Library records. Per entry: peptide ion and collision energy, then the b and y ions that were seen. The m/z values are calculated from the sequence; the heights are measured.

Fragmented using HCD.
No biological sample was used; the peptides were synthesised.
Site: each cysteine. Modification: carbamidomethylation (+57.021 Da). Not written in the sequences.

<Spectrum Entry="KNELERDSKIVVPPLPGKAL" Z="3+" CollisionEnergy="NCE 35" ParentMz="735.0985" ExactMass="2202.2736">
<mz_array>132.1019 203.1390 243.1396 348.2262 388.2554 396.7525 485.3082 486.7409 550.7884 607.3304 656.8646 695.4450 706.3988 754.9252 792.4978 859.9936 885.4424 972.4745 1100.5695 1213.6536 1312.7219 1411.7904</mz_array>
<intensity_array>7 6 2 3 5 33 78 3 30 31 37 16 26 6 100 11 14 15 12 4 6 11</intensity_array>
<annotation>"y(1)" "y(2)" "b(4)++" "y(7)++" "y(4)" "y(8)++" "y(5)" "b(8)++" "b(9)++" "b(10)++" "b(11)++" "y(7)" "b(12)++" "b(13)++" "y(8)" "b(15)++" "b(7)" "b(8)" "b(9)" "b(10)" "b(11)" "b(12)"</annotation>
</Spectrum>

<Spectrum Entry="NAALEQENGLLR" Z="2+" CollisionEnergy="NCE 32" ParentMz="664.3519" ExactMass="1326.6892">
<mz_array>175.1190 186.0873 257.1244 288.2030 370.2085 401.2871 415.2299 458.3085 479.7513 499.2511 536.2933 571.8118 572.3515 607.3304 627.3097 701.3940 756.3522 829.4526 927.4166 958.4952 1071.5793 1142.6165 1213.6536</mz_array>
<intensity_array>16 79 93 10 12 3 2 12 1 5 2 1 26 2 2 35 1 64 1 100 77 43 1</intensity_array>
<annotation>"y(1)" "b(2)" "b(3)" "y(2)" "b(4)" "y(3)" "y(7)++" "y(4)" "y(8)++" "b(5)" "y(9)++" "y(10)++" "y(5)" "y(11)++" "b(6)" "y(6)" "b(7)" "y(7)" "b(9)" "y(8)" "y(9)" "y(10)" "y(11)"</annotation>
</Spectrum>

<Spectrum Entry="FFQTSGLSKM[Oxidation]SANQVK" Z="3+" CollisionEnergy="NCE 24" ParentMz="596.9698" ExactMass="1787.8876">
<mz_array>147.1128 246.1812 295.1441 423.2027 461.2448 504.7608 524.2504 561.3028 572.2788 589.8135 633.3295 646.3519 683.8534 708.3348 747.8827 772.3641 781.3879 821.4169</mz_array>
<intensity_array>6 1 20 7 1 4 2 4 2 10 18 4 55 1 100 3 12 21</intensity_array>
<annotation>"y(1)" "y(2)" "b(2)" "b(3)" "y(8)++" "y(9)++" "b(4)" "y(10)++" "b(10)++" "y(11)++" "y(12)++" "y(6)" "y(13)++" "b(13)++" "y(14)++" "b(14)++" "b(7)" "y(15)++"</annotation>
</Spectrum>

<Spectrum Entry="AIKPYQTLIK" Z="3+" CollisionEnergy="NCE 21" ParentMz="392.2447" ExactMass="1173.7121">
<mz_array>147.1128 185.1284 187.1441 237.6679 260.1969 287.1734 351.2027 373.2809 401.7265 410.2762 431.7553 474.3286 495.8028 552.3448 573.3395 602.3872 701.3981 765.4505 802.4457 862.5033 915.5298</mz_array>
<intensity_array>10 15 2 3 9 1 4 6 1 1 11 35 100 12 5 6 2 1 2 26 2</intensity_array>
<annotation>"y(1)" "b(2)" "y(3)++" "y(4)++" "y(2)" "b(5)++" "b(6)++" "y(3)" "b(7)++" "b(4)" "y(7)++" "y(4)" "y(8)++" "y(9)++" "b(5)" "y(5)" "b(6)" "y(6)" "b(7)" "y(7)" "b(8)"</annotation>
</Spectrum>

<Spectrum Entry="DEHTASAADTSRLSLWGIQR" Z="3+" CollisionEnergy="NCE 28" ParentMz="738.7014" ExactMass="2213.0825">
<mz_array>175.1190 245.0768 382.1357 473.2831 483.1834 554.2205 621.7709 641.2526 658.8753 659.3624 716.3888 751.9073 778.3710 787.4259 830.9419 859.4785 866.4604 898.3537 899.9214 916.9843 972.5625 985.5137</mz_array>
<intensity_array>8 1 33 2 19 8 1 4 37 29 4 12 1 18 50 3 71 6 1 100 2 7</intensity_array>
<annotation>"y(1)" "b(2)" "b(3)" "y(4)" "b(4)" "b(5)" "b(12)++" "b(6)" "y(11)++" "y(5)" "y(12)++" "y(13)++" "b(15)++" "y(14)++" "y(15)++" "y(7)" "y(16)++" "b(9)" "b(17)++" "y(17)++" "y(8)" "y(18)++"</annotation>
</Spectrum>

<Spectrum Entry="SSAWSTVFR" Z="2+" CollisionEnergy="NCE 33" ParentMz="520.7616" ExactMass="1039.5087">
<mz_array>175.0713 175.1190 246.1084 322.1874 398.2110 421.2558 432.1878 519.2198 522.3035 609.3355 795.4148 866.4519 953.4839</mz_array>
<intensity_array>12 20 3 6 2 7 3 1 24 100 52 23 2</intensity_array>
<annotation>"b(2)" "y(1)" "b(3)" "y(2)" "y(6)++" "y(3)" "b(4)" "b(5)" "y(4)" "y(5)" "y(6)" "y(7)" "y(8)"</annotation>
</Spectrum>

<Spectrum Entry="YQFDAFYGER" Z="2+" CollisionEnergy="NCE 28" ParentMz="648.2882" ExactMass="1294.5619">
<mz_array>175.1190 292.1292 304.1616 361.1830 439.1976 524.2463 554.2245 566.7565 625.2617 671.3148 742.3519 772.3301 857.3788 1004.4472 1132.5059</mz_array>
<intensity_array>3 43 1 7 3 10 2 1 1 13 20 1 27 100 4</intensity_array>
<annotation>"y(1)" "b(2)" "y(2)" "y(3)" "b(3)" "y(4)" "b(4)" "y(9)++" "b(5)" "y(5)" "y(6)" "b(6)" "y(7)" "y(8)" "y(9)"</annotation>
</Spectrum>